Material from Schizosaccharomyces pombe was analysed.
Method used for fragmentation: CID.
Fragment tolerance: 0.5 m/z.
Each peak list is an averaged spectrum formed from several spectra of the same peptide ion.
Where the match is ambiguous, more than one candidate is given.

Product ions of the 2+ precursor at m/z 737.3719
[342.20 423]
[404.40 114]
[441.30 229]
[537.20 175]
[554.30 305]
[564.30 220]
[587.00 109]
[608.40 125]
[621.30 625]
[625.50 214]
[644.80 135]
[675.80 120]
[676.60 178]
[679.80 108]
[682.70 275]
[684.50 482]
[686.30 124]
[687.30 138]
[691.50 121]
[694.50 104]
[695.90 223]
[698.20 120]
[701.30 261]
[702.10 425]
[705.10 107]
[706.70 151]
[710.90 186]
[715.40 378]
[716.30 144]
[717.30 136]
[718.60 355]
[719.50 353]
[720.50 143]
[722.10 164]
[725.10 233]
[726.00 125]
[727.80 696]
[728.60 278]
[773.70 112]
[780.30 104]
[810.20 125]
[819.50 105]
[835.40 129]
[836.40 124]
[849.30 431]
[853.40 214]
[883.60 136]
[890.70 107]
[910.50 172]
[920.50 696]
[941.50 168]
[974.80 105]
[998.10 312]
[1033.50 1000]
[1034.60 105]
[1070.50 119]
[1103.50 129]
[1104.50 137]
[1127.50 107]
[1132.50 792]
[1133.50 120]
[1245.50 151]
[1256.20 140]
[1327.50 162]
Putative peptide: NNIVIADLGC[+57.0215]GEAK 0.99
Mods: carbamidomethylation on C10 | Share of listed intensity explained: 45% | Cleavages seen: 10 of 13 | Protein match: 25S rRNA (adenine(645)-N(1))-methyltransferase (rrp8, Q10257) | Order not shown by the fragments: D7-L8, E12-A13
Peak annotations: 342.20 [b3+] | 404.40 [y4+] | 441.30 [b4+] | 537.20 [b5-NH3+] | 554.30 [b5+] | 564.30 [y5+] | 608.40 [b6-NH3+] | 621.30 [y6+] | 625.50 [b6+] | 835.40 [b8-H2O+] | 849.30 [y8+] | 853.40 [b8+] | 910.50 [b9+] | 920.50 [y9+] | 1033.50 [y10+] | 1034.60 [y10+ M+1] | 1070.50 [b10+] | 1127.50 [b11+] | 1132.50 [y11+] | 1133.50 [y11+ M+1] | 1245.50 [y12+] | 1327.50 [b13+]